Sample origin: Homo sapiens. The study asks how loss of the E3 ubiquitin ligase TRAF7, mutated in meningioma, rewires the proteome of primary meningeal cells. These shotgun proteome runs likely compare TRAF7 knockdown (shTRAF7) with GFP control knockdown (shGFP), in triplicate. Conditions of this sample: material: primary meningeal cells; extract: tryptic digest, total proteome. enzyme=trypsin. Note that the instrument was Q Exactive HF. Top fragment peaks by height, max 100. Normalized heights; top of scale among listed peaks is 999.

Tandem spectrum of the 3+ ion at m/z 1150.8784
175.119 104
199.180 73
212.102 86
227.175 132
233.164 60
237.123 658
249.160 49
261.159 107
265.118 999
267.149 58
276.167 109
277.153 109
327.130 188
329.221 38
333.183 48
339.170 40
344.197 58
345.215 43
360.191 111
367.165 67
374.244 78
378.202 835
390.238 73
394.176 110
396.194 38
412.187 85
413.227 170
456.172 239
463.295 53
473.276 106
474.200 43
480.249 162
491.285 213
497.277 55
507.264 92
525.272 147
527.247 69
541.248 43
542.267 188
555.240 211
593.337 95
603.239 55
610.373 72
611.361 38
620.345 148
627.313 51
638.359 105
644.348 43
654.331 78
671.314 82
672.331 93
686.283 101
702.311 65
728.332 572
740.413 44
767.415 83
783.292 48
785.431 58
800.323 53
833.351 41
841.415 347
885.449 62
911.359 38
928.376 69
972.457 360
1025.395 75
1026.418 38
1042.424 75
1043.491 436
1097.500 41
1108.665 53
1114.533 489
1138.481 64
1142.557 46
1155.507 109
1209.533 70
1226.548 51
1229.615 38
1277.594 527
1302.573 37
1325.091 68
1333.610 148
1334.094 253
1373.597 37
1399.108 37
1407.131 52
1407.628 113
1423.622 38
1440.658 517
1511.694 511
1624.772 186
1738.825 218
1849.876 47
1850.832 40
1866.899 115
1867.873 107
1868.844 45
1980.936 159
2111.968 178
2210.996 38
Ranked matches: {"TYLLFFPNDEVMNQNLAYYAAMLGEEHTR": 0.99}
Modifications: none; Theoretical neutral mass: 3449.6060 Da; Explained intensity: 77%; Bond coverage: 23 of 28; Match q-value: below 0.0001; Observed mass: 3449.613 Da; Residues whose order the peaks leave open: T1-Y2, P7-V11
Ions assigned:
b2: 265.12
b3: 378.20
a2: 237.12
y6: 728.33
y11: 1277.59
y12: 1440.66
y13: 1511.69
y10: 1114.53
y9: 1043.49
y8: 972.46
y7: 841.42
internal-PNDE: 456.17
y15: 1738.83
b4: 491.29
internal-PNDEV: 555.24
internal-PND: 327.13
y4: 542.27
y14: 1624.77
y18: 2111.97
y3: 413.23
y17: 1980.94
b5-H2O: 620.35
y23++: 1333.61
internal-LL: 227.18
y16: 1866.90
y24++ iso1: 1407.63
b3-H2O: 360.19
internal-YL: 277.15
y2: 276.17
internal-LF: 261.16
b4-H2O: 473.28
b5: 638.36
y1: 175.12
internal-PNDEVM: 686.28
internal-PN: 212.10
b6-H2O: 767.42
y5: 671.31
internal-LLF: 374.24
internal-LL-CO: 199.18
internal-YLL: 390.24
y23-NH3++: 1325.09
internal-LF-CO: 233.16
b6: 785.43
a4: 463.30
y24++: 1407.13
internal-YL-CO: 249.16
y16-NH3: 1849.88
internal-FPND: 474.20
y10-NH3: 1097.50
y3-NH3: 396.19
y12-NH3: 1423.62